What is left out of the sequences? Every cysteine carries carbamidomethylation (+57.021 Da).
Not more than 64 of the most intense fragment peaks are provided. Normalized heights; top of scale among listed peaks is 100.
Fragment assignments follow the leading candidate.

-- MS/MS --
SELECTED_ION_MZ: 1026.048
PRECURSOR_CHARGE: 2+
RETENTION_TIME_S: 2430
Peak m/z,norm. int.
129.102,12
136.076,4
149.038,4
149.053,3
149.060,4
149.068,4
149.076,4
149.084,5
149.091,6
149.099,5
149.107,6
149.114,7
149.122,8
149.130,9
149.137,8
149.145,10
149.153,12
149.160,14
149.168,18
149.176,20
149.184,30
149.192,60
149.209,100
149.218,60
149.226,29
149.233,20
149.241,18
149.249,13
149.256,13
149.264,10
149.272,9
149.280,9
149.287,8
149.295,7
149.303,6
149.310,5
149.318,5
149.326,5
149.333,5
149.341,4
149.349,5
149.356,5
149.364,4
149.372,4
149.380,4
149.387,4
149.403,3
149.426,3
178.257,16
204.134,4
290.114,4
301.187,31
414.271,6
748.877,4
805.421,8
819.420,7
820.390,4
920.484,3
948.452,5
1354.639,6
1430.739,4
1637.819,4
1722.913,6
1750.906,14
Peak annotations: 204.134 [y2]; 301.187 [y3]; 414.271 [y4]; 820.390 [b6]; 948.452 [b7]; 1354.639 [b10]; 1637.819 [b13]; 819.420 [b13^2+]; 1750.906 [b14]; 129.102 [y1-H2O]; 1722.913 [a14]; 136.076 [immonium Y]
Interpretation: AMRWFQQKYDGIILPGK
Est. probability: 0.90
PTMs: none
Molecular formula: C96H147N25O23S
Monoisotopic mass: 2050.0822 Da
Bond coverage: 6 of 16
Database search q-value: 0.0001
Protein match: Large ribosomal subunit protein uL5 (RPL11, P62913)
Taxon: Homo sapiens
Precursor neutral mass: 2050.081 Da
Order not shown by the fragments: A1-Q6, K8-D10, G11-I13, G16-K17

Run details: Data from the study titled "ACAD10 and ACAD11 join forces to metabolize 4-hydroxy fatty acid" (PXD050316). Sample from Homo sapiens. Experimental condition: material: cell lysate affinity pull-down; extract: anti-HA pull-down. Protease for the digest: Glu-C. The instrument in this experiment was Orbitrap Fusion Lumos; ions were fragmented by HCD.